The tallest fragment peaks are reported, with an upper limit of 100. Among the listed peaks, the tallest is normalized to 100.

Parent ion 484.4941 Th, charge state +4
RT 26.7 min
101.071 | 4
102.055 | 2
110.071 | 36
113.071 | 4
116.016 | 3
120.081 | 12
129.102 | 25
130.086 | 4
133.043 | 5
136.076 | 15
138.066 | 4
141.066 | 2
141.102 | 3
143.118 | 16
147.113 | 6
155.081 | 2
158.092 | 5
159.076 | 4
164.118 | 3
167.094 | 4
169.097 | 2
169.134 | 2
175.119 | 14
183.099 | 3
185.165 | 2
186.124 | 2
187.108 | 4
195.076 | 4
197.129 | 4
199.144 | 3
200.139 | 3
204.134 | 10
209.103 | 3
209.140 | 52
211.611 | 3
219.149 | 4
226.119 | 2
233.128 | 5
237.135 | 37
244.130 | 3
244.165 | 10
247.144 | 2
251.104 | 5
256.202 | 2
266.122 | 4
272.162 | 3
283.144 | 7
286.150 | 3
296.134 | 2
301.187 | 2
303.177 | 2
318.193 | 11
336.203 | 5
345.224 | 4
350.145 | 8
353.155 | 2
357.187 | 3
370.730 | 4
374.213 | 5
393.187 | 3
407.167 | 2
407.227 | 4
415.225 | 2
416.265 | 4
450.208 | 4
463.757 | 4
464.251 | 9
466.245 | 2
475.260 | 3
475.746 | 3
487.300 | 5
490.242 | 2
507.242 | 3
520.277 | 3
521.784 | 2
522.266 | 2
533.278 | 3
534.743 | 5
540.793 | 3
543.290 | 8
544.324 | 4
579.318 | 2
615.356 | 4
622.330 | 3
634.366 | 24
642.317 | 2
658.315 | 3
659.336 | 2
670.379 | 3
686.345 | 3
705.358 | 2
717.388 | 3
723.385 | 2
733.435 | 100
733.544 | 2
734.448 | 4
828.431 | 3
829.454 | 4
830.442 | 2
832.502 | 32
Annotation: 147.11 [y1]; 407.23 [y3]; 828.43 [y6]; 521.78 [y8^2]; 209.10 [b2]; 296.13 [b3]; 393.19 [b4]; 490.24 [b5]; 129.10 [y1-H2O]; 130.09 [y1-NH3]; 101.07 [Imm-Q]; 110.07 [Imm-H]; 133.04 [Imm-C(cam)]; 136.08 [Imm-Y]
Leading candidate: AHSPPC[Carbamidomethyl]SGVLTH[Carbamidomethyl]QVPYK (65%); or none of these (35%)
Measured neutral mass: 1933.947 Da

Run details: Sample source (organism): Equus caballus. Experimental condition: material: embryo (conceptus). Cleaved with trypsin. Instrument and fragmentation method: Q Exactive HF, HCD.